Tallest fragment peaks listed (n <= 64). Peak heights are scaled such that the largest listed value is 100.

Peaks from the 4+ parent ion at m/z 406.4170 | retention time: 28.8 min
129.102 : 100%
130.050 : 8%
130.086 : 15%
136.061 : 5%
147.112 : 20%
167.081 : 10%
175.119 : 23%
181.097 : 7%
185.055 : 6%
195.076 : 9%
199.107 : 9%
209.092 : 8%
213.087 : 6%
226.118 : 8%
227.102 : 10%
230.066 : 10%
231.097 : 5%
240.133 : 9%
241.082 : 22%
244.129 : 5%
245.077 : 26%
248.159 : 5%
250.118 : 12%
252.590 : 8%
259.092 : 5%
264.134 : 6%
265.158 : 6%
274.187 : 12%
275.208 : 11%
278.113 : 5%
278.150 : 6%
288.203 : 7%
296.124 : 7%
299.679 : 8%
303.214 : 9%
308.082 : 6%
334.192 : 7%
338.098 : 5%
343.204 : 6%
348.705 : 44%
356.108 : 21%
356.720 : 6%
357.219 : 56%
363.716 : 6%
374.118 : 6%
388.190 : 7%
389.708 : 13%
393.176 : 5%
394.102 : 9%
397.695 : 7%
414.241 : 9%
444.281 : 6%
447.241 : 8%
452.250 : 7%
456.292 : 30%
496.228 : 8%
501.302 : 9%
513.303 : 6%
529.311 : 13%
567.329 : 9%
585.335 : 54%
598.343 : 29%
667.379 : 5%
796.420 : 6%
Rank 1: EEDEEPES[+79.9663]PPEKK
How sure: very high, 99%
Precursor mass error: -0.5 ppm
Intensity explained: 31%
Bonds covered: 7 of 12
Order not fixed by the main ion series: P6-S8, P10-E11
Interpreted peaks: 147.112 [y1] | 275.208 [y2] | 501.302 [y4] | 299.679 [y5(2+)] | 496.228 [y8(2+)] | 259.092 [b2] | 374.118 [b3] | 129.102 [y1-H2O] | 130.086 [y1-NH3] | 667.379 [y6-H3PO4] | 334.192 [y6-H3PO4(2+)] | 796.420 [y7-H3PO4] | 447.241 [y8-H3PO4(2+)] | 241.082 [b2-H2O] | 356.108 [b3-H2O] | 231.097 [a2]

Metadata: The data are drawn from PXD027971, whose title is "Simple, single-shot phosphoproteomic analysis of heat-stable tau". Species in the dataset: Macaca mulatta and Rattus norvegicus. The protease used was trypsin. The data come from Q Exactive.